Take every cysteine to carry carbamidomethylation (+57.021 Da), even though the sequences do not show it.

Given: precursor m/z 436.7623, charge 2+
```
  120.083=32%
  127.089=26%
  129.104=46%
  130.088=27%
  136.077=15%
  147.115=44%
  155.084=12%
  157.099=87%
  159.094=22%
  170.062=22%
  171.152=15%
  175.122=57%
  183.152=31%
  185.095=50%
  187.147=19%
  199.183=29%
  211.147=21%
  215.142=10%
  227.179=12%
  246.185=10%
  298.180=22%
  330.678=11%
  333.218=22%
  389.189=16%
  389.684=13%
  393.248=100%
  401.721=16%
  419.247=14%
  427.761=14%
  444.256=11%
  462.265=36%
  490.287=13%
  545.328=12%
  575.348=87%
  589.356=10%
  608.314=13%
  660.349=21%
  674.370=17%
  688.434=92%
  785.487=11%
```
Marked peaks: 147.115 = y1, 246.185 = y2, 333.218 = y3, 462.265 = y4, 575.348 = y5, 688.434 = y6, 785.487 = y7, 393.248 = y7^2, 185.095 = b2, 298.180 = b3, 129.104 = y1-H2O, 130.088 = y1-NH3, 444.256 = y4-H2O, 157.099 = a2, 427.761 = precursor-H2O^2, 183.152 = int PL-CO, 199.183 = int LI-CO, 211.147 = int PL, 227.179 = int LI
Possible identities:
#1 SPLIESVK | 90%
Modifications: none | Calculated mass: 871.5015 Da | Precursor mass error: +9.8 ppm | Intensity explained: 66% | Backbone bonds with an ion: 7 of 7 | From protein: Cell division protein DivIB (divIB, A0A1D2KPT4) | Protein positions: 98-105 | Species: Brochothrix thermosphacta | Measured neutral mass: 871.510 Da | Stretches of unproven order: none

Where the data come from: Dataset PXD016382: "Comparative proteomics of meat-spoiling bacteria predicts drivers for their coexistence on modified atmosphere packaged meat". Proteolysis: trypsin. Precursors were fragmented using HCD; instrument: Q Exactive HF-X.